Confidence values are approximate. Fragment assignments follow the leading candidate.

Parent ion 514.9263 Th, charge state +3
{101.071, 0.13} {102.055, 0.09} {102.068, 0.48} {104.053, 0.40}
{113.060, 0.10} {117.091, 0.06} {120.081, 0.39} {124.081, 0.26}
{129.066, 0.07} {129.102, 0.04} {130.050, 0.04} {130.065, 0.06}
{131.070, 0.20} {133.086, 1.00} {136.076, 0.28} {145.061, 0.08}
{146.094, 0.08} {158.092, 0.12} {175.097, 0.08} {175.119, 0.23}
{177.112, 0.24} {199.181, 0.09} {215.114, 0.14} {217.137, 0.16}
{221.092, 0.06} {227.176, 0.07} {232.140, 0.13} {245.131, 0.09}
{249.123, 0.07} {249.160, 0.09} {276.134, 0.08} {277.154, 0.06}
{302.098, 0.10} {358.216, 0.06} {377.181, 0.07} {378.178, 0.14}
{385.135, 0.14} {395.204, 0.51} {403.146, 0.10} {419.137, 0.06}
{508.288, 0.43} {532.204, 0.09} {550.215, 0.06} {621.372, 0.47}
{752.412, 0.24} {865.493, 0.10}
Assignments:
175.119 y1
232.140 y2
395.204 y3
508.288 y4
621.372 y5
752.412 y6
865.493 y7
302.098 b3
403.146 b4
550.215 b5
158.092 y1-NH3
215.114 y2-NH3
378.178 y3-NH3
385.135 b4-H2O
532.204 b5-H2O
145.061 a2
199.181 int. LL-CO
217.137 int. LM-CO
221.092 int. YG
227.176 int. LL
245.131 int. LM
249.123 int. TF
249.160 int. LY-CO
276.134 int. FQ
277.154 int. LY
358.216 int. LML
377.181 int. TFQ
101.071 imm Q
102.055 imm E
104.053 imm M
120.081 imm F
136.076 imm Y
Hits:
#1 N(deam)GETFQLMLLYGR, probability 98%
Modifications: deamidation on N1
Mass error: +1.5 ppm
Matched intensity: 66%
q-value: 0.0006
From protein: RCG31930 (Mup4, A0A8I6A4R9)
Protein's organism: Rattus norvegicus
Observed mass: 1541.757 Da

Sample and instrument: Material from Rattus norvegicus was analysed. The sample: method: nanoLC-MS/MS, data-dependent acquisition, label-free. Proteolytic enzyme: trypsin.